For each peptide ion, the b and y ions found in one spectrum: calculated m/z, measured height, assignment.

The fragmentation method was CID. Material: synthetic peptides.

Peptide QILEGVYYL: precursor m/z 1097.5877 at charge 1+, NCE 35
355.234 2 b3+
458.229 5 y3+
484.277 11 b4+
541.298 2 b5+
557.297 2 y4+
614.318 5 y5+
640.366 40 b6+
743.361 11 y6+
803.430 69 b7+
856.445 27 y7+
966.493 100 b8+

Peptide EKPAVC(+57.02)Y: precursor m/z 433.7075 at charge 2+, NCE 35
182.081 66 y1+
258.145 2 b2+
342.112 100 y2+
343.171 19 b6++
355.198 1 b3+
369.186 2 y6++
441.180 7 y3+
512.217 3 y4+
525.303 9 b5+
609.270 93 y5+
685.334 18 b6+

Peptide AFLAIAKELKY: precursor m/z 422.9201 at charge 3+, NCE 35
219.113 9 b2+
332.197 2 b3+
432.763 2 y7++
468.282 12 y8++
524.824 100 y9++
552.303 1 y4+
598.358 7 y10++